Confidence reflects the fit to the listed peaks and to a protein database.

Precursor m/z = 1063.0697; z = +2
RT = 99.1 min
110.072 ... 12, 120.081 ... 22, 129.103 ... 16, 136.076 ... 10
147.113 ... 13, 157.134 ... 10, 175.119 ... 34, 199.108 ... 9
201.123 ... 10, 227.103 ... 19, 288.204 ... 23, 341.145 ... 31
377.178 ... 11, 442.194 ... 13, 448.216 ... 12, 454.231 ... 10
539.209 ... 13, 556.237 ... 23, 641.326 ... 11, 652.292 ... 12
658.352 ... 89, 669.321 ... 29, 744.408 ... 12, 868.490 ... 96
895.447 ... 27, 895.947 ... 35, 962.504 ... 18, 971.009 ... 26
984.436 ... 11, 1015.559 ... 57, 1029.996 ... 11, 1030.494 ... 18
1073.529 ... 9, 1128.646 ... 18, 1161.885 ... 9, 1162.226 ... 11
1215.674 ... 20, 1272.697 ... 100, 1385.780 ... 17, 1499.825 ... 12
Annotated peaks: {"y1": 175.119, "y3": 377.178, "y4": 448.216, "y6": 658.352, "y8": 868.490, "y9": 1015.559, "y10": 1128.646, "y11": 1215.674, "y12": 1272.697, "y13": 1385.780, "y14": 1499.825, "y18²⁺": 971.009, "y6-NH3": 641.326, "y18-NH3²⁺": 962.504, "a2": 157.134, "int PE-CO": 199.108, "int SL": 201.123, "int PE": 227.103, "int PEN": 341.145, "int PENT": 442.194, "int IPEN": 454.231, "int PENTN": 556.237, "int PENTNI": 669.321, "imm F": 120.081}
What it could be: {"AIPENTNIGSLFPIPLASDR": "99%"}
Monoisotopic mass: 2124.1215 Da | Error: +1.6 ppm | Matched intensity: 74% | From protein: Protocadherin-1 (PCDH1, Q08174) | Protein positions: 176-195 | Observed mass: 2124.125 Da | Residues the ladder does not order: A1-I2, P3-T6, P13-I14, P15-L16, S18-D19

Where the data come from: Organism(s): Homo sapiens. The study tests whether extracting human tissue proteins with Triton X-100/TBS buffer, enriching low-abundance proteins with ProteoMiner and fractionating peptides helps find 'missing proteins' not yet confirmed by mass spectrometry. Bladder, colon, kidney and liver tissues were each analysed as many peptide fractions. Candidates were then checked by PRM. The sample: material: bladder tissue; method: LC-MS/MS, Q Exactive HF. Fragmentation | HCD.